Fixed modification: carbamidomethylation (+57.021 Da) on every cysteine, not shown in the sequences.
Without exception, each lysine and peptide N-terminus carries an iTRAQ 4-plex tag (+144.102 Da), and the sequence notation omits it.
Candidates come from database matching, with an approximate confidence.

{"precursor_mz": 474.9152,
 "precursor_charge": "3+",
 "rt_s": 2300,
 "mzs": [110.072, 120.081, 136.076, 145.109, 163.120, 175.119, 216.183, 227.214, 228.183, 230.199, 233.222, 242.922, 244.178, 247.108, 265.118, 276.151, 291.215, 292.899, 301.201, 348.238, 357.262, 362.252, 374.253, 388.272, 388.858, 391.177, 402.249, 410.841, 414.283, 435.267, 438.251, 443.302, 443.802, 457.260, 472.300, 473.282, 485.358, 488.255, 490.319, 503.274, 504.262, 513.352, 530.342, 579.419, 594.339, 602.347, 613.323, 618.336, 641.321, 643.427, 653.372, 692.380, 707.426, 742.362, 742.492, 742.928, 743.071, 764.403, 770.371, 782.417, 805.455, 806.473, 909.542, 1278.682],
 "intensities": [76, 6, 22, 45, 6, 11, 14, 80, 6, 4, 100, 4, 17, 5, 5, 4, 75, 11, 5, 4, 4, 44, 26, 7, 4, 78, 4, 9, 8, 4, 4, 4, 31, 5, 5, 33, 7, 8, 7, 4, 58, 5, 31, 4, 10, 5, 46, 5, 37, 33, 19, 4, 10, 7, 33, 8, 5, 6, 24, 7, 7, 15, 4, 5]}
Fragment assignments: y1 at 291.215; y2 at 362.252; y4 at 653.372; y5 at 782.417; b1 at 276.151; b2 at 391.177; b3 at 504.262; b4 at 641.321; b5 at 770.371; y3-H2O at 472.300; y3-NH3 at 473.282; y5-H2O at 764.403; a4 at 613.323; imm(H) at 110.072; imm(Y) at 136.076; tag ion at 145.109
Top hit: MN[+0.9840]LHEYQAK
ID confidence: secure, 99%
Modified residues: deamidation on N2
Molecular formula: C57[13C]6H99N15[15N]2O18S
Mass error: +1.5 ppm
Taxon: Neisseria gonorrhoeae
Residues whose order the peaks leave open: Y6-Q7

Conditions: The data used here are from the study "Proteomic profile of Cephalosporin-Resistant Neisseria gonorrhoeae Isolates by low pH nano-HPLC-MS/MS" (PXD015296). Sample organism: Neisseria gonorrhoeae. Peptides were produced with trypsin as the protease. Instrument for these spectra: Q Exactive.